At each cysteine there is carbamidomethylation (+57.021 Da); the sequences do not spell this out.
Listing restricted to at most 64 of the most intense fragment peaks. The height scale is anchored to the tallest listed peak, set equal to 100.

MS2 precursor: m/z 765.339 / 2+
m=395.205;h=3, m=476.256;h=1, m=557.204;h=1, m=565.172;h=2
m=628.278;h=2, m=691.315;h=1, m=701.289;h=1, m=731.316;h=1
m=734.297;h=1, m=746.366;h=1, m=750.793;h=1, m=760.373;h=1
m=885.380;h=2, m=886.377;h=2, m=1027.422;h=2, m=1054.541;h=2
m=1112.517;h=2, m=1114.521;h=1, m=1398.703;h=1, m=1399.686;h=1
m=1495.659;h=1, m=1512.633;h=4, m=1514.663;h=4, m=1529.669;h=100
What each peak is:
395.205 → y3 +GYR
885.380 → y7
1112.517 → y9 +LN
701.289 → y11++ +CE
628.278 → b5-NH3
1529.669 → p
Ranking:
1) KCELNCQAMGYR (high)
Mods: only the fixed ones
Elemental formula: C61H100N20O20S3
Matched intensity: 79%
Bond coverage: 4 of 11
Source protein: Thrombospondin type-1 domain-containing protein 4 (THSD4, Q6ZMP0)
Species: Homo sapiens
Measured neutral mass: 1528.663 Da
Order taken from the database: C2-E3, L4-N5, C6-M9, G10-R12

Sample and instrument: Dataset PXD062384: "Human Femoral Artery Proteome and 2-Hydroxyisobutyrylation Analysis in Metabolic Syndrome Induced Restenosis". The sample was sourced from Homo sapiens. Protease: trypsin. Which instrument? timsTOF Pro. The peak lists were processed by MaxQuant, which moves fragments of known charge to their 1+ m/z.